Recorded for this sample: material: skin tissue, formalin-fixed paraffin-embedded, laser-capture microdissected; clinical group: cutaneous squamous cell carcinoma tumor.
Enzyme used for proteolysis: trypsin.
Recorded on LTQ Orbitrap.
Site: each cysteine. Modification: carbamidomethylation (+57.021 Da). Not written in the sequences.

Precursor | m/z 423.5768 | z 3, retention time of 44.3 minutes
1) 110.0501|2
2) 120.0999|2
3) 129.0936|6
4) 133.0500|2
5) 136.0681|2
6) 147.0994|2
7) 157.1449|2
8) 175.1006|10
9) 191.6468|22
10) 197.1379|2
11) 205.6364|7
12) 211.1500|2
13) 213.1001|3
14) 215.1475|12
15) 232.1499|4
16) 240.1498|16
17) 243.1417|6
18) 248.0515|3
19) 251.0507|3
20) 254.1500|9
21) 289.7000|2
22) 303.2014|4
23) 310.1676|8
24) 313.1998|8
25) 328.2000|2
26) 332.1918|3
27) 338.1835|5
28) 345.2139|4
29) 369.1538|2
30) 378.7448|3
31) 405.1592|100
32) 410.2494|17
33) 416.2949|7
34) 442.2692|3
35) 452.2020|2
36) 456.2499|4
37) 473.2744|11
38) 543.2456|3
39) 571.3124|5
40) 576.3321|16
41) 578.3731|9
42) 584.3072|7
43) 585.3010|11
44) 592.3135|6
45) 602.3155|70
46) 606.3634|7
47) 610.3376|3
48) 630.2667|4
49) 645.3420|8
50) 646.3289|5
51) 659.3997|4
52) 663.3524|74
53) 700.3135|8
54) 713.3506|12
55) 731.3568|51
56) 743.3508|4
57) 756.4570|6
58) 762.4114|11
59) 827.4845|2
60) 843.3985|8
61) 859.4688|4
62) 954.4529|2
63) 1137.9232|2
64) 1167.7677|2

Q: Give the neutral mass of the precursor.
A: 1267.709 Da, i.e. (m/z − 1.00728) × 3.

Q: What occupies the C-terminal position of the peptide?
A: It is arginine (R).

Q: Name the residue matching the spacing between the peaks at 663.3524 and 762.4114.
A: Peak-to-peak difference 99.0590; matches valine (V), residue mass 99.0684.

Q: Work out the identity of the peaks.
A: [(416.29, "y_3 +IKR"), (576.33, "y_4 +C"), (663.35, "y_5 +S"), (762.41, "y_6 +V"), (859.47, "y_7 +P"), (313.20, "b_3 +VRG"), (410.25, "b_4 +P"), (254.15, "b_5^2+ +P"), (606.36, "b_6 +V"), (645.34, "y_5-H2O"), (646.33, "y_5-NH3"), (578.37, "a_6")]

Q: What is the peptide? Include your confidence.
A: VRGPPVSCIKR
Confidence: near certain

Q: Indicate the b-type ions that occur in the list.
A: b3, b4, b5 and b6.

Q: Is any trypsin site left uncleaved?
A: Missed cleavage count: 2; located after R2 and K10.

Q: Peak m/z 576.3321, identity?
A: What appears at m/z 576.3321 is y_4, namely the last 4 residues (CIKR), charge 1+.

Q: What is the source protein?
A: Lactotransferrin (LTF, P02788), residues 48 to 58.